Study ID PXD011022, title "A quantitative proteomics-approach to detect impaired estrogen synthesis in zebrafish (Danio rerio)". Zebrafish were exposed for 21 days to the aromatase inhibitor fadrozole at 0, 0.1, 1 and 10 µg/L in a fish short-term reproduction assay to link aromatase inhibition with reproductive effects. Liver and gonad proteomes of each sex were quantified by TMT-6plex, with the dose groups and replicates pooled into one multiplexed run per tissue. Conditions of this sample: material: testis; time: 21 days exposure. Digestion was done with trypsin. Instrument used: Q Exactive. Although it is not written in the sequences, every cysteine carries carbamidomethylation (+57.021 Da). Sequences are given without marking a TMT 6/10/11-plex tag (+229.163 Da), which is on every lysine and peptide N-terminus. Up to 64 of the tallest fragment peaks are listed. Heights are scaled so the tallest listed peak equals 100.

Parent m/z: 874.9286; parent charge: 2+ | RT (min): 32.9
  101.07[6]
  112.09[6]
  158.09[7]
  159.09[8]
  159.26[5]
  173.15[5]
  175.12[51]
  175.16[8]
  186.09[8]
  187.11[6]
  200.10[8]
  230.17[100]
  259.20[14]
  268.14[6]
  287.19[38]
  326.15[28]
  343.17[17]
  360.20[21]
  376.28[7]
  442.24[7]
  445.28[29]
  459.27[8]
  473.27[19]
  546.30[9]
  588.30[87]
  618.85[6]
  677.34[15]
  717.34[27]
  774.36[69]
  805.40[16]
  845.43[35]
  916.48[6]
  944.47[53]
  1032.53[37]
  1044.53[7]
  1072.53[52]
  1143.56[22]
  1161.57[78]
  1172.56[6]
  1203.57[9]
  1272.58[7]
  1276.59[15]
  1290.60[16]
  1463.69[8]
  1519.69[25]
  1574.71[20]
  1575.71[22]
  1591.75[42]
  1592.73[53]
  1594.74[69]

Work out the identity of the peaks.
mz,ion
175.12,y1 +R
360.20,y3 +GQ
459.27,y4 +V
546.30,y5 +S
677.34,y6 +M
805.40,y7 +Q
1032.53,y10 +GVA
1161.57,y11 +E
1276.59,y12 +D
287.19,b1 +G
473.27,b2 +W
588.30,b3 +D
717.34,b4 +E
774.36,b5 +G
944.47,b7 +VA
1072.53,b8 +Q
1203.57,b9 +M
1290.60,b10 +S
158.09,y1-17
343.17,y3-17
442.24,y4-17
1143.56,y11-18
1272.58,b10-18
259.20,a1
445.28,a2
916.48,a7
1044.53,a8
186.09,internal-GQ
187.11,internal-SV
200.10,internal-AQ
101.07,imm Q
112.09,imm R-17
159.09,imm W
230.17,whole tag

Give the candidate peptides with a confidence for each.
GWDEGVAQMSVGQR (99%)

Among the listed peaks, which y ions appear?
y1, y3, y4, y5, y6, y7, y10, y11 and y12.

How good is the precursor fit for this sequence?
The deviation from the calculated m/z of 874.9330 is -5.0 ppm.

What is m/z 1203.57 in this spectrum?
The ion observed at m/z 1203.57 is b9. It represents the first 9 residues (GWDEGVAQM), charge 1+.